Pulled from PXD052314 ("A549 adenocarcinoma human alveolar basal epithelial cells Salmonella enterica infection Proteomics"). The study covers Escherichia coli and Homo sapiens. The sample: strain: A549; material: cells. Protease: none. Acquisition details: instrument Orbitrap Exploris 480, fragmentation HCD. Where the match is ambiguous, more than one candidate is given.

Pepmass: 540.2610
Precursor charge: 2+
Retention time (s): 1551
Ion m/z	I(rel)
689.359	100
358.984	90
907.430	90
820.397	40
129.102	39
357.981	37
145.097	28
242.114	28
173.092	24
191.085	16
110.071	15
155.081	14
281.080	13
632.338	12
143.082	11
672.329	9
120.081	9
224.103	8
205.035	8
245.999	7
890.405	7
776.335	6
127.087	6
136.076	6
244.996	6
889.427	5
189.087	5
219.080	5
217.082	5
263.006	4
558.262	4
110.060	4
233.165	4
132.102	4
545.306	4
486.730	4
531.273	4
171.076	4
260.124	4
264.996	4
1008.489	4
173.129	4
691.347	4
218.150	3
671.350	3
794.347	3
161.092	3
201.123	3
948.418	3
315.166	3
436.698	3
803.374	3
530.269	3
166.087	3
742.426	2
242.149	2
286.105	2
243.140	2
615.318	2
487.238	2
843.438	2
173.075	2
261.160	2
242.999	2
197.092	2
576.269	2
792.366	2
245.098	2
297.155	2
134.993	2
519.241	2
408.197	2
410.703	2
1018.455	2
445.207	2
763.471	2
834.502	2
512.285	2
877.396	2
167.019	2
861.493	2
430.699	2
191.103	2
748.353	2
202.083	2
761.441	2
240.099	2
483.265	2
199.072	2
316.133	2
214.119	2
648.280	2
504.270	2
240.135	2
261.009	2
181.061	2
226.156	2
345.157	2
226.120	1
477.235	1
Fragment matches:
132.10	y1+
545.31	y4+
632.34	y5+
689.36	y6+
820.40	y7+
410.70	y7++
907.43	y8+
173.09	b2+
260.12	b3+
948.42	b9+
242.15	y2-H2O+
671.35	y6-H2O+
672.33	y6-NH3+
803.37	y7-NH3+
889.43	y8-H2O+
890.41	y8-NH3+
155.08	b2-H2O+
242.11	b3-H2O+
145.10	a2+
161.09	int(TS-CO)
171.08	int(TS-H2O)
189.09	int(TS)
191.09	int(SM-CO)
219.08	int(SM)
Leading candidate: ATSMGSREQL (very strong, 99%)
Elemental formula: C42H74N14O17S
Calculated mass: 1078.5077 Da
Error: -0.2 ppm
Protein: T-complex protein 1 subunit alpha (TCP1, P17987)
Location: 427-436